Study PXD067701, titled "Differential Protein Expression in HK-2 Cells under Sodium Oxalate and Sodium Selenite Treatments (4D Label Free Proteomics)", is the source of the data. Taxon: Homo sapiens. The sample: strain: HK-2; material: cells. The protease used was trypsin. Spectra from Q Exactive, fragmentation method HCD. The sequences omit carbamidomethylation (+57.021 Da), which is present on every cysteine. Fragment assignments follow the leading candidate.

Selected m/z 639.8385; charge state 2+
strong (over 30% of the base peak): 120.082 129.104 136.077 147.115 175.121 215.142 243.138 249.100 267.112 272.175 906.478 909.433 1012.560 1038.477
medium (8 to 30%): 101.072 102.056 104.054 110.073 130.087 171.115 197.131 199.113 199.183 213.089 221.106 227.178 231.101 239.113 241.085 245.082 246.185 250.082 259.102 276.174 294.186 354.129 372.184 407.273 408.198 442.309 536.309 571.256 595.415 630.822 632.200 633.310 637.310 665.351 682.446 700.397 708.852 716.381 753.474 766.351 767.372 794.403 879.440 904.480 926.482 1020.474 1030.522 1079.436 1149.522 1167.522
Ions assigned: y1 (147.115), y2 (246.185), y4 (442.309), y8 (1012.560), b2 (267.112), y1-H2O (129.104), y1-NH3 (130.087), b2-H2O (249.100), a1 (102.056), a2 (239.113), parent-H2O++ (630.822), internal PYF (408.198), imm. H (110.073), imm. F (120.082), imm. Y (136.077)
Sequence: EHPYFYPVVK
Confidence: favoured, 65%
Also possible: none
Neutral mass: 1277.662 Da